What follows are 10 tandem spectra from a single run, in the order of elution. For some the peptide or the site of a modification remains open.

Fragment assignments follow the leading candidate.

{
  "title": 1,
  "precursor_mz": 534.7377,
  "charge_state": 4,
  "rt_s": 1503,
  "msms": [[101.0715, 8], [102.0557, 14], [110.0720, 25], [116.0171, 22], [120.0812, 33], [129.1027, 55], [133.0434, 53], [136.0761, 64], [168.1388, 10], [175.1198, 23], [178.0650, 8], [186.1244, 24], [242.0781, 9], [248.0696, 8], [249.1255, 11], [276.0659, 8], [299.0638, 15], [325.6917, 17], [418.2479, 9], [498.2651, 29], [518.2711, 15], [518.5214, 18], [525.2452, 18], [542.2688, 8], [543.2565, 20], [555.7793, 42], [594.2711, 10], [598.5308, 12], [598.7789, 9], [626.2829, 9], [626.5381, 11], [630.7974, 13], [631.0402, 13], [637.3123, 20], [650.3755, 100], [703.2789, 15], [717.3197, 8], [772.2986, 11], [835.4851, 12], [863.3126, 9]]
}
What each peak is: 175.1198 -> y1; 650.3755 -> y6; 325.6917 -> y6^2; 835.4851 -> y8; 418.2479 -> y8^2; 498.2651 -> y9^2; 555.7793 -> y10^2; 637.3123 -> y11^2; 717.3197 -> y12^2; 543.2565 -> b4; 703.2789 -> b5; 863.3126 -> b6; 525.2452 -> b4-H2O; 102.0557 -> a1; 186.1244 -> internal-GK; 248.0696 -> internal-N[Deamidated]C[Carbamidomethyl]-CO; 276.0659 -> internal-N[Deamidated]C[Carbamidomethyl]; 101.0715 -> immonium Q; 110.0720 -> immonium H; 133.0434 -> immonium C(cam); 136.0761 -> immonium Y
Candidate: EREQC[Carbamidomethyl]C[Carbamidomethyl]YN[Deamidated]C[Carbamidomethyl]GKPGHLAR, probability 99%
Cleavages seen: 8 of 16; Protein match: CCHC-type zinc finger nucleic acid binding protein (CNBP, P62633); Neutral mass: 2134.922 Da

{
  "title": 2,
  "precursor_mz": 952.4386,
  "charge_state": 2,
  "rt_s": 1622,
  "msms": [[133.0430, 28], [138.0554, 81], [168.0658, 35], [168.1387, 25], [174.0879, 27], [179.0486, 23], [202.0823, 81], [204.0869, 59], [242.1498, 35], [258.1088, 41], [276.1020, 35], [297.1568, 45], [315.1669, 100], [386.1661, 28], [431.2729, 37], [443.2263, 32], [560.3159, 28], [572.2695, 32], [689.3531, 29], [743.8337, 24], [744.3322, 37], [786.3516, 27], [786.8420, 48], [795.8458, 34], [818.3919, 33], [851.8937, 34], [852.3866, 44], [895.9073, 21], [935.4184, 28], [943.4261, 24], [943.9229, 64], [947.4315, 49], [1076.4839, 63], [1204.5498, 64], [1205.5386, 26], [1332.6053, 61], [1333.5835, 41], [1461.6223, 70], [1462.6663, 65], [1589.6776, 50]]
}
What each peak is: 560.3159 -> y4; 689.3531 -> y5; 818.3919 -> y6; 947.4315 -> y7; 1076.4839 -> y8; 1204.5498 -> y9; 1332.6053 -> y10; 1461.6223 -> y11; 1589.6776 -> y12; 851.8937 -> y13^2; 202.0823 -> b2; 315.1669 -> b3; 443.2263 -> b4; 572.2695 -> b5; 786.3516 -> y12-H2O^2; 786.8420 -> y12-NH3^2; 297.1568 -> b3-H2O; 174.0879 -> a2; 943.4261 -> precursor-H2O^2; 943.9229 -> precursor-NH3^2; 242.1498 -> internal-LQ; 258.1088 -> internal-QE; 386.1661 -> internal-QEQ
Candidate: NSLQEQQEEEEE[Carbamidomethyl]ARK, probability 40%; or NSLQEQQEEEEEARK[Carbamidomethyl], probability 15%
The site of the modification is ambiguous.
Neutral mass: 1902.863 Da

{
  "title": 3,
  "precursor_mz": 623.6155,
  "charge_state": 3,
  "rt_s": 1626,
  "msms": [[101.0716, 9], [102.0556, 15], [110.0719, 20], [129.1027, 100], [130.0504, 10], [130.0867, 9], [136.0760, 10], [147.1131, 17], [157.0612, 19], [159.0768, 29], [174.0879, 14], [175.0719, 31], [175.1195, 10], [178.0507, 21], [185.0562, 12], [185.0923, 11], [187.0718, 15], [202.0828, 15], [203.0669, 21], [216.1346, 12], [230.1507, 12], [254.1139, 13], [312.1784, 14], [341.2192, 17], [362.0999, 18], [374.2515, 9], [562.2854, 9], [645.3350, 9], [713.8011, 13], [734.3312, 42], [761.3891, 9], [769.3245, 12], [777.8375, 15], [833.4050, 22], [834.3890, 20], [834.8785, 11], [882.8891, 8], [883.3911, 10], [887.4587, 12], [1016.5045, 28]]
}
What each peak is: 147.1131 -> y1; 374.2515 -> y3; 713.8011 -> y11^2; 777.8375 -> y12^2; 202.0828 -> b2; 129.1027 -> y1-H2O; 130.0867 -> y1-NH3; 769.3245 -> y12-NH3^2; 185.0562 -> b2-NH3; 174.0879 -> a2; 101.0716 -> immonium Q; 102.0556 -> immonium E
Candidate: NSLQEQQEEEEEARK plus a sodium ion in place of a proton (+21.982 Da), site not determined, probability 40%
Neutral mass: 1867.825 Da

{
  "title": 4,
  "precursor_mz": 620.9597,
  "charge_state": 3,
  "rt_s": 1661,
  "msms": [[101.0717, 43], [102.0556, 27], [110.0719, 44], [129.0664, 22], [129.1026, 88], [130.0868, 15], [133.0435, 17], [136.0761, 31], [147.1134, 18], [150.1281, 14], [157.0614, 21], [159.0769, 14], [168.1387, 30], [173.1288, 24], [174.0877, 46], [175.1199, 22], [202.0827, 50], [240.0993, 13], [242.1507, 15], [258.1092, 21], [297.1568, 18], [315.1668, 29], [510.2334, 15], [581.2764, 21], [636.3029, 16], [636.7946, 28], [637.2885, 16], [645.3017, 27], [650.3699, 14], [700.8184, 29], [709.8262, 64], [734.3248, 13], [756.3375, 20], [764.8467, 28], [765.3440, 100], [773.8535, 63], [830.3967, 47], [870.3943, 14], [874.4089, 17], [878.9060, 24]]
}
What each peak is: 147.1134 -> y1; 581.2764 -> y9^2; 645.3017 -> y10^2; 709.8262 -> y11^2; 773.8535 -> y12^2; 830.3967 -> y13^2; 202.0827 -> b2; 315.1668 -> b3; 129.1026 -> y1-H2O; 130.0868 -> y1-NH3; 636.3029 -> y10-H2O^2; 636.7946 -> y10-NH3^2; 700.8184 -> y11-H2O^2; 764.8467 -> y12-H2O^2; 765.3440 -> y12-NH3^2; 297.1568 -> b3-H2O; 174.0877 -> a2; 240.0993 -> internal-QE-H2O; 242.1507 -> internal-LQ; 258.1092 -> internal-QE; 101.0717 -> immonium Q; 102.0556 -> immonium E
Candidate: NSLQEQQEEEEEAR[Methyl]K, probability 10%; or NSLQEQQEEEEE[Methyl]ARK, probability 5%; or NSLQEQQEEE[Methyl]EEARK, probability 5%; or NSLQEQQEEEE[Methyl]EARK, probability 5%
The site of the modification is ambiguous.
Neutral mass: 1859.857 Da

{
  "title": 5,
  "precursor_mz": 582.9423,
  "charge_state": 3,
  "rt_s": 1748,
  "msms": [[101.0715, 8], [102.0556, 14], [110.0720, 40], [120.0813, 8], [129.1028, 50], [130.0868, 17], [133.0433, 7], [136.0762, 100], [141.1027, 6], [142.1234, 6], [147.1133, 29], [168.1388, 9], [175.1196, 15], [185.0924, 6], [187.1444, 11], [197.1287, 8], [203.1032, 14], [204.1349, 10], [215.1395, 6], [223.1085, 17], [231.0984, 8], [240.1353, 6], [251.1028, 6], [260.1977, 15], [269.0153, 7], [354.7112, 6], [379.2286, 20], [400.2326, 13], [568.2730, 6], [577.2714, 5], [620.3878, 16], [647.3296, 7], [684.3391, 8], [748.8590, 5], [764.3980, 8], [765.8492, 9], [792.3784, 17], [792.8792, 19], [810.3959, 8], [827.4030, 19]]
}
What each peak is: 147.1133 -> y1; 260.1977 -> y2; 647.3296 -> y5; 810.3959 -> y6; 684.3391 -> y10^2; 748.8590 -> y11^2; 792.3784 -> y12^2; 251.1028 -> b2; 129.1028 -> y1-H2O; 130.0868 -> y1-NH3; 223.1085 -> a2; 577.2714 -> precursor-NH3^3; 102.0556 -> immonium E; 136.0762 -> immonium Y; 792.8792 -> y12^2+i
Candidate: YSEKEDK[Carbamidomethyl]YEEEIK, probability 25%; or YSEKE[Carbamidomethyl]DKYEEEIK, probability 20%; or YSEK[Carbamidomethyl]EDKYEEEIK, probability 20%; or YSEKED[Carbamidomethyl]KYEEEIK, probability 10%
The site of the modification is ambiguous.
Neutral mass: 1745.805 Da

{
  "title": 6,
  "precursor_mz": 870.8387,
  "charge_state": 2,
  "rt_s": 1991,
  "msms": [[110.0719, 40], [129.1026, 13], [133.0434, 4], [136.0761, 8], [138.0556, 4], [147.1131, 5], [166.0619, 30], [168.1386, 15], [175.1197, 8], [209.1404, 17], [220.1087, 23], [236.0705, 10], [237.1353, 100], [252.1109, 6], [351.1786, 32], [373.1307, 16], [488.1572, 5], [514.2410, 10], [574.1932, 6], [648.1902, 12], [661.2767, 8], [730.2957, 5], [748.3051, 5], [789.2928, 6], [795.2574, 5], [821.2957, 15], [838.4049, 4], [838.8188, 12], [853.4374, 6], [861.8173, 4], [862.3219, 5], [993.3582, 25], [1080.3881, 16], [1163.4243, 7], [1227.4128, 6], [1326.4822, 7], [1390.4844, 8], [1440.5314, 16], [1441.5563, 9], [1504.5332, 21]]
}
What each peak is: 236.0705 -> y2; 373.1307 -> y3; 488.1572 -> y4; 648.1902 -> y5; 795.2574 -> y6; 993.3582 -> y8; 1080.3881 -> y9; 1227.4128 -> y10; 1390.4844 -> y11; 1504.5332 -> y12; 821.2957 -> y13^2; 237.1353 -> b2; 351.1786 -> b3; 514.2410 -> b4; 661.2767 -> b5; 748.3051 -> b6; 1163.4243 -> y10-CH4SO; 1440.5314 -> y12-CH4SO; 730.2957 -> b6-H2O; 209.1404 -> a2; 861.8173 -> precursor-H2O^2; 862.3219 -> precursor-NH3^2; 252.1109 -> internal-HN; 110.0719 -> immonium H; 133.0434 -> immonium C(cam); 136.0761 -> immonium Y
Candidate: VHNYM[Oxidation]SPTFC[Carbamidomethyl]DHC[Carbamidomethyl]G, probability 99%
Cleavages seen: 11 of 13; Protein match: Protein kinase C delta type (PRKCD, Q05655); Neutral mass: 1739.663 Da

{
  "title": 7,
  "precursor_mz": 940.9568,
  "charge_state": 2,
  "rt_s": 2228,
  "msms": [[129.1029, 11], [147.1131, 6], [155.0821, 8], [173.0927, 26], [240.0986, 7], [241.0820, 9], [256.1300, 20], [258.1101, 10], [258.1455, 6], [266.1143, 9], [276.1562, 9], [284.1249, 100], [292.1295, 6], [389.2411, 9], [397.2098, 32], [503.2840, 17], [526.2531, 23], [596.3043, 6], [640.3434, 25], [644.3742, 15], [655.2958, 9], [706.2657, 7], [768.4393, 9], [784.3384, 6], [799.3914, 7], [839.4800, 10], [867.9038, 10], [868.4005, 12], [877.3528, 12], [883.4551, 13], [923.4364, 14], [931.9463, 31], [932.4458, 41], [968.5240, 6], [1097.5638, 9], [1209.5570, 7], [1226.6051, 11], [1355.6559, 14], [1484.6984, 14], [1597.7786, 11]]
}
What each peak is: 147.1131 -> y1; 276.1562 -> y2; 389.2411 -> y3; 503.2840 -> y4; 640.3434 -> y5; 768.4393 -> y6; 839.4800 -> y7; 968.5240 -> y8; 1097.5638 -> y9; 1226.6051 -> y10; 1355.6559 -> y11; 1484.6984 -> y12; 1597.7786 -> y13; 799.3914 -> y13^2; 284.1249 -> b2; 397.2098 -> b3; 526.2531 -> b4; 655.2958 -> b5; 784.3384 -> b6; 867.9038 -> b14^2; 129.1029 -> y1-H2O; 258.1455 -> y2-H2O; 266.1143 -> b2-H2O; 256.1300 -> a2; 931.9463 -> precursor-H2O^2; 932.4458 -> precursor-NH3^2; 868.4005 -> b14^2+i
Candidate: [Delta:H(2)C(2)]-EQLEEEEEAKHNLEK, probability 90%
Cleavages seen: 13 of 14; Protein match: Myosin-9 (MYH9, P35579); Neutral mass: 1879.899 Da

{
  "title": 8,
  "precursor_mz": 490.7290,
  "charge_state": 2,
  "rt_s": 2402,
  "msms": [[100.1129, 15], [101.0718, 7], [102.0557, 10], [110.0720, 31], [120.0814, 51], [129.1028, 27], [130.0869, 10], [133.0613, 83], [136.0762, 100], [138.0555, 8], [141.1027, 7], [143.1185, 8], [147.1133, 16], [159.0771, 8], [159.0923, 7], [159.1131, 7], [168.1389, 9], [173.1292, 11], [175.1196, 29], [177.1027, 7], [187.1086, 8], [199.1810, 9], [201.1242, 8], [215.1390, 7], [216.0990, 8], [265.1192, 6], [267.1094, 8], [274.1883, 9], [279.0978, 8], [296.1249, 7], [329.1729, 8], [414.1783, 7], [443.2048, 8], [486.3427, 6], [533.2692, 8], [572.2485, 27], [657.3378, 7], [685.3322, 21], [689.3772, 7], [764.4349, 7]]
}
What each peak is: 133.0613 -> y1; 296.1249 -> y2; 159.0771 -> b2; 443.2048 -> b4; 572.2485 -> b5; 685.3322 -> b6; 279.0978 -> y2-NH3; 657.3378 -> a6; 267.1094 -> internal-HE; 414.1783 -> internal-FHE; 102.0557 -> immonium E; 110.0720 -> immonium H; 120.0814 -> immonium F; 136.0762 -> immonium Y
Candidate: ASFHELYN, probability 98%
Cleavages seen: 5 of 7; Protein match: Unconventional myosin-VI (MYO6, Q9UM54); Neutral mass: 979.443 Da

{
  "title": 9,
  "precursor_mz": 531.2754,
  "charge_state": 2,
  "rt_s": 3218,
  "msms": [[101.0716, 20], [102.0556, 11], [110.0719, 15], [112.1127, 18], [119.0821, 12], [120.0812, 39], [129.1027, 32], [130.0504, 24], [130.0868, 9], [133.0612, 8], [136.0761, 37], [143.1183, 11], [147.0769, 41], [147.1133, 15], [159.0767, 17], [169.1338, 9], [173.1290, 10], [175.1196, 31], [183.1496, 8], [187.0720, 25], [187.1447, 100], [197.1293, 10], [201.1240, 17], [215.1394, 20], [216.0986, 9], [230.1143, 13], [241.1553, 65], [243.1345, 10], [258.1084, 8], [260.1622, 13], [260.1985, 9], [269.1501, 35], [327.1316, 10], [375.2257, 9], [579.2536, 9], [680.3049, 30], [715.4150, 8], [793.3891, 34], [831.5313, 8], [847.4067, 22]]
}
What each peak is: 260.1985 -> y2; 375.2257 -> y3; 847.4067 -> y7; 215.1394 -> b2; 197.1293 -> b2-H2O; 187.1447 -> a2; 102.0556 -> immonium E
Candidate: TIDDLEDKL, probability 45%
Neutral mass: 1060.536 Da

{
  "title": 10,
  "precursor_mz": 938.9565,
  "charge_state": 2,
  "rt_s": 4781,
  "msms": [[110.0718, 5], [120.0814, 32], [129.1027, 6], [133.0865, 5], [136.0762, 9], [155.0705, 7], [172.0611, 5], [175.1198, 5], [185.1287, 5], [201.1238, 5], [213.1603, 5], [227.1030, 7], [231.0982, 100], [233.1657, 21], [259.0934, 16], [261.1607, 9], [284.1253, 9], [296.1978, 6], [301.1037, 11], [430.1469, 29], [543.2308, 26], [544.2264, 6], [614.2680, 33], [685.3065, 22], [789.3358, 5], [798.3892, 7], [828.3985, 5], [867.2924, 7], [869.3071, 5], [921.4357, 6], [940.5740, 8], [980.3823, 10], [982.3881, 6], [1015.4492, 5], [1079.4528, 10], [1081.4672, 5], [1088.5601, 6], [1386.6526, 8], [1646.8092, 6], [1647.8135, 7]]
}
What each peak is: 231.0982 -> y2; 261.1607 -> b2; 1088.5601 -> b9; 1646.8092 -> b14; 233.1657 -> a2; 284.1253 -> internal-GPE; 110.0718 -> immonium H; 120.0814 -> immonium F; 1647.8135 -> b14+i
Candidate: FLGPEIFFHPEFANPD, probability 60%
Neutral mass: 1875.898 Da

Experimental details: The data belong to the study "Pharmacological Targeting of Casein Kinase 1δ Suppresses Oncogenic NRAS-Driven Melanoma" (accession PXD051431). The sample material stems from Homo sapiens. Sample conditions: strain: SK-MEL-103; material: cells; treatment: bait: FLAG-S-NRAS Q61R; extract: tandem affinity purification (anti-FLAG then S-protein). Proteins were proteolysed with trypsin. Instrument: Q Exactive (fragmentation by HCD).